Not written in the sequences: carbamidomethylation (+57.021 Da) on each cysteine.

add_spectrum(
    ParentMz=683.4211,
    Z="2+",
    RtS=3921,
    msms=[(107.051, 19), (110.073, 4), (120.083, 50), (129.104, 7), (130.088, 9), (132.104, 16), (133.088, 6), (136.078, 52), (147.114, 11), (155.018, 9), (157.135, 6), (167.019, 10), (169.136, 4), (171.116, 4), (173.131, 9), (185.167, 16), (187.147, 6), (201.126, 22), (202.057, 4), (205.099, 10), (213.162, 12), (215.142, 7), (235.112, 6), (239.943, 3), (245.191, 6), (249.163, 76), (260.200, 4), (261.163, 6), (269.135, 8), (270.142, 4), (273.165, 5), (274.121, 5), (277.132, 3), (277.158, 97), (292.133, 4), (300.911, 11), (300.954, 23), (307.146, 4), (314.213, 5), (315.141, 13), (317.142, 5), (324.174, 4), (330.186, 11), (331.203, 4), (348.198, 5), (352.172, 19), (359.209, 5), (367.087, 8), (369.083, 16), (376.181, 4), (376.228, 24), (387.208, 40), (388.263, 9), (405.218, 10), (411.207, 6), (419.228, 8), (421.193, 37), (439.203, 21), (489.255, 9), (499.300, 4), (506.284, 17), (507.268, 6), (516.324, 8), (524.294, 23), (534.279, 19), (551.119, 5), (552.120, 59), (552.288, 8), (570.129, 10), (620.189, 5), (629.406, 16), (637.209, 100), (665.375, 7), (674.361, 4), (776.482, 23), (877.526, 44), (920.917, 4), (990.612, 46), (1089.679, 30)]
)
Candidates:
#1 YLVLTFLQQLK (prob. 0.99)
Modified residues: none
Monoisotopic mass: 1364.8068 Da
Mass error: +15.3 ppm
Matched intensity: 41%
Backbone bonds with an ion: 9 of 10
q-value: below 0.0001
Observed mass: 1364.828 Da
Residues whose order the peaks leave open: Y1-L2
Annotation:
  120.083 imm F
  129.104 y1-H2O
  130.088 y1-NH3
  136.078 imm Y
  147.114 y1
  249.163 a2
  260.200 y2
  277.158 b2
  314.213 int. VLT
  376.228 b3
  388.263 y3
  516.324 y4
  629.406 y5
  776.482 y6
  877.526 y7
  990.612 y8
  1089.679 y9

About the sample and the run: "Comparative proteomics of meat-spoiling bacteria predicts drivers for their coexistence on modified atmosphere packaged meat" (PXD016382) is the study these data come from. Sample conditions: material: bacterial cells; medium: meat simulation medium; time: exponential growth phase. Proteolysis was carried out with trypsin. Which instrument and fragmentation? Q Exactive HF-X and HCD.